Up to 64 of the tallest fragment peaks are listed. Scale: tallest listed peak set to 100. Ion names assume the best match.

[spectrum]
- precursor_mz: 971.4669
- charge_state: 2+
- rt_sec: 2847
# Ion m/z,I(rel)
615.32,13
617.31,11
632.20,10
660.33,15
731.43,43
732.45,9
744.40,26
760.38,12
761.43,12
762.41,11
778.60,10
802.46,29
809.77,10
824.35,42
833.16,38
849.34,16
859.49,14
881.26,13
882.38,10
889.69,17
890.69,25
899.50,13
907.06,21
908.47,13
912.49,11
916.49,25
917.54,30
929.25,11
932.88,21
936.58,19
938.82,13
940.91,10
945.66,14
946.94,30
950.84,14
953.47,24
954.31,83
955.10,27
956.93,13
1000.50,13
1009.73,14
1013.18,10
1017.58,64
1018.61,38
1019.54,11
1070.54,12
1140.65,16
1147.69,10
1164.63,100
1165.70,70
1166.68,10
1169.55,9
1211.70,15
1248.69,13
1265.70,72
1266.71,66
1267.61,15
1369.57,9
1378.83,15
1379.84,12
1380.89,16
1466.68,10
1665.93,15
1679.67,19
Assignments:
- y6, 617.31
- b6-NH3, 660.33
- y7, 731.43
- y7 iso1, 732.45
- b7-H2O, 760.38
- y8, 802.46
- y16^2, 833.16
- y9-NH3, 899.50
- b8-NH3, 908.47
- y9, 916.49
- y10-NH3, 1000.50
- y10, 1017.58
- y10 iso1, 1018.61
- b10, 1140.65
- y11, 1164.63
- y11 iso1, 1165.70
- b11, 1211.70
- y12-NH3, 1248.69
- y12, 1265.70
- y12 iso1, 1266.71
- y13, 1378.83
- y13 iso1, 1379.84
- b14-NH3, 1466.68
- b16-NH3, 1679.67
Best hit: YNN(+0.98)GNLTFTNANGTNVVK (0.85) or YNNGN(+0.98)LTFTNANGTNVVK (0.10)
Elemental formula: C83H128N24O30
Precursor error: -1.8 ppm
Explained intensity: 51%
Protein match: LPXTG-motif cell wall anchor domain-containing protein (SAMN02745229_01515, A0A1M5YIK5)
Position in protein: 680-697
Organism: Butyrivibrio fibrisolvens
Observed mass: 1940.919 Da

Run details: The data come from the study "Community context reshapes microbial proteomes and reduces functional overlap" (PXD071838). The sample was digested using trypsin. Fragmented using CID. Fragment m/z values are accurate only to about 0.5.